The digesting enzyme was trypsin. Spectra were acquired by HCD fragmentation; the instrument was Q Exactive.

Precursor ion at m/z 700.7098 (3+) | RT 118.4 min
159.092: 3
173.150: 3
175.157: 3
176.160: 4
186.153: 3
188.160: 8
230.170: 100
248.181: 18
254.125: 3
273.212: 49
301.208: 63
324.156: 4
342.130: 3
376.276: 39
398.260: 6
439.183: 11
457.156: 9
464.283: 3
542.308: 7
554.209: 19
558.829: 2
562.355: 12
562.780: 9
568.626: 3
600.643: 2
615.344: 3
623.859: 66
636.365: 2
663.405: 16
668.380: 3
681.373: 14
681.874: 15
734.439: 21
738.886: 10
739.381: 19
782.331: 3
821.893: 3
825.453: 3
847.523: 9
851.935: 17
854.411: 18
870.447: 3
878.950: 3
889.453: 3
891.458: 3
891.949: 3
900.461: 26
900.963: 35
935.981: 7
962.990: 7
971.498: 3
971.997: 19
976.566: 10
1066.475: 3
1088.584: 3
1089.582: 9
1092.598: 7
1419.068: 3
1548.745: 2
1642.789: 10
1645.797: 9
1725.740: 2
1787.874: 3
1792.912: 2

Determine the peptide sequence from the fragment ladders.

The precursor has m/z 700.7098 and charge 3+, which gives a neutral mass of 2099.108 Da.

For the y series, read from the C-terminus and start from water plus a proton (19.018):
y1 376.276: +357.258 = K(+229.16)
y2 562.355: +186.079 = W
y3 663.405: +101.050 = T
y4 734.439: +71.034 = A
y5 847.523: +113.084 = L/I
y6 976.566: +129.043 = E
Whole peptide (MH+) minus the last y ion: 1123.55 = an unread stretch

b ladder, read from the N-terminal end, beginning with a proton (1.007):
b1 301.208: +300.201 = A with the terminal +229.16
b2 398.260: +97.052 = P
b? 739.381: +341.121 = an unread stretch
b? 854.411: +115.030 = D

b 854.411 plus y 976.566 differs from the neutral mass plus two protons by 270.15 = possibly N + R (order not shown)

These singly charged ions give only part of the sequence: (tmt)-AP(341.121 Da)D(270.15 Da)ELATWK(tmt). L = Leu or Ile.

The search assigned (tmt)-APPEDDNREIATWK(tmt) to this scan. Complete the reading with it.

PED accounts for the 341.121 gap (calc. 341.122).
NR accounts for the 270.15 gap (calc. 270.144).
Total: 2099.105 Da calculated, 2099.108 Da from the precursor.

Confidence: 0.99
Explained peaks: 159.092 imm W | 230.170 whole tag | 273.212 a1 | 301.208 b1 | 324.156 int. PPE | 342.130 int. PED | 376.276 y1 | 398.260 b2 | 439.183 int. PPED | 457.156 int. PEDD | 554.209 int. PPEDD | 562.355 y2 | 562.780 b8^2 | 600.643 y13^3 | 615.344 y8-NH3^2 | 623.859 y8^2 | 663.405 y3 | 681.373 y9^2 | 681.874 y9^2 iso1 | 734.439 y4 | 738.886 y10^2 | 739.381 b5 | 847.523 y5 | 851.935 y12^2 | 854.411 b6 | 891.458 y13-H2O^2 | 891.949 y13-NH3^2 | 900.461 y13^2 | 900.963 y13^2 iso1 | 976.566 y6